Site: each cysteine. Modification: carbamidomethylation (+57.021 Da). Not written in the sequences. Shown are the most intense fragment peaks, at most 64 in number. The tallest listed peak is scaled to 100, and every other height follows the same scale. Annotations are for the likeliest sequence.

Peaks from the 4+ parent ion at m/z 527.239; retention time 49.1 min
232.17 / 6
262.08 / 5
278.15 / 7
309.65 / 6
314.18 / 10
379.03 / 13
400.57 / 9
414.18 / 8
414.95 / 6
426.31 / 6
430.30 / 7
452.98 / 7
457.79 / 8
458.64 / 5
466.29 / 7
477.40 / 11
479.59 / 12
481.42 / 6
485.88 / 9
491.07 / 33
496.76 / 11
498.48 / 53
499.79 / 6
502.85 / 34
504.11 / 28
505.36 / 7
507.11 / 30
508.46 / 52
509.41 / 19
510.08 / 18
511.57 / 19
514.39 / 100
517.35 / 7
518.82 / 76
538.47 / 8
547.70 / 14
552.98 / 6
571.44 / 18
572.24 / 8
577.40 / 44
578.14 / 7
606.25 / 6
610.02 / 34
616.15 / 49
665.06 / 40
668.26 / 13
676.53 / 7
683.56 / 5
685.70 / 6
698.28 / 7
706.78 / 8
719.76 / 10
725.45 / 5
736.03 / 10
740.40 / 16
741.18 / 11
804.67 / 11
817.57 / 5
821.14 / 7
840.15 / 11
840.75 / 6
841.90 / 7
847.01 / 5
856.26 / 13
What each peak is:
232.17 → y2 +GR
379.03 → y3 +F
466.29 → y4 +S
552.98 → y10²⁺
740.40 → y13²⁺ +DFL
577.40 → y15³⁺ +LH
665.06 → y17³⁺ +M[Oxidation]D
262.08 → b2 +NM[Oxidation]
314.18 → b5²⁺ +DLH
736.03 → b12²⁺
491.07 → b12³⁺
547.70 → b14³⁺ +LG
Possible sequences: {"NM[Oxidation]DLHDFLSHEDLGSFGR": "99%"}
Formula: C90H132N26O31S
Intensity explained: 20%
Cleavages seen: 9 of 17
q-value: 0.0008
Precursor neutral mass: 2104.927 Da
Residues the ladder does not order: L4-H5, D6-L8, S9-D12, L13-G14, G17-R18

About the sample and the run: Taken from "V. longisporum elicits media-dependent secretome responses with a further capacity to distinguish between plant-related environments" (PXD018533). The analysed material came from Verticillium longisporum. The protein sample was treated with trypsin for digestion. Mass spectrometer LTQ Orbitrap Velos, fragmentation CID. Fragment masses are of low resolution, good to about 0.5 m/z.